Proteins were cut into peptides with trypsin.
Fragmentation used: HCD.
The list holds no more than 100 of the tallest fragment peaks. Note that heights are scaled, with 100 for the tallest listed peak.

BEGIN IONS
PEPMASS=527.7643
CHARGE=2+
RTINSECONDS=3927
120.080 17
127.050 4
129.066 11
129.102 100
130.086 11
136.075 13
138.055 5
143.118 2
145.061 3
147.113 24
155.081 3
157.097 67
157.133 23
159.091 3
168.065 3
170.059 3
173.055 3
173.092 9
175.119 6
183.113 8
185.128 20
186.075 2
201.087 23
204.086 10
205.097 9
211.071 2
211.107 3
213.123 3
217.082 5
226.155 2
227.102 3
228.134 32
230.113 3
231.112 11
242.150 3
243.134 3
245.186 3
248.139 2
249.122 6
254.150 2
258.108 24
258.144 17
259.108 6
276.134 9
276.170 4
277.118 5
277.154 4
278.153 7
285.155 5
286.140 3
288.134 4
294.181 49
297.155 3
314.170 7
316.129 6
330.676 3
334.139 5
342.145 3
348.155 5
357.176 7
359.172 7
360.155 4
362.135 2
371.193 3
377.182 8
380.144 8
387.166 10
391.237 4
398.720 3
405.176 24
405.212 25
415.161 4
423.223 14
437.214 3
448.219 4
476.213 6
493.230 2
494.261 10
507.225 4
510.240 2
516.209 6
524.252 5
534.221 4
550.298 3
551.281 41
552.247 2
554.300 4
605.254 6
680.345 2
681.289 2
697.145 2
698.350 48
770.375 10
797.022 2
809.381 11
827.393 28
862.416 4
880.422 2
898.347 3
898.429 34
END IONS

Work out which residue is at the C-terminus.
K, lysine.

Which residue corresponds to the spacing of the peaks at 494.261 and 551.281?
The peaks are 57.020 apart, matching glycine (G) with residue mass 57.021.

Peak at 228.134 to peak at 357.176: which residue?
Measured gap 129.042 versus residue mass 129.043: a match to glutamate (E).

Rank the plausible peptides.
1. [+43.0058]-LAEFGAEFK | 0.99

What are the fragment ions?
147.113 (y1); 294.181 (y2); 423.223 (y3); 494.261 (y4); 551.281 (y5); 698.350 (y6); 827.393 (y7); 898.429 (y8); 157.097 (b1); 228.134 (b2); 357.176 (b3); 130.086 (y1-NH3); 276.170 (y2-H2O); 277.154 (y2-NH3); 405.212 (y3-H2O); 680.345 (y6-H2O); 809.381 (y7-H2O); 880.422 (y8-H2O); 129.102 (a1); 129.066 (internal GA); 173.092 (internal AE-CO); 201.087 (internal AE); 205.097 (internal FG); 249.122 (internal EF-CO); 258.108 (internal GAE); 259.108 (internal EF-H2O); 276.134 (internal FGA); 277.118 (internal EF); 316.129 (internal EFG-H2O); 334.139 (internal EFG); 348.155 (internal AEF); 405.176 (internal AEFG); 120.080 (imm. F)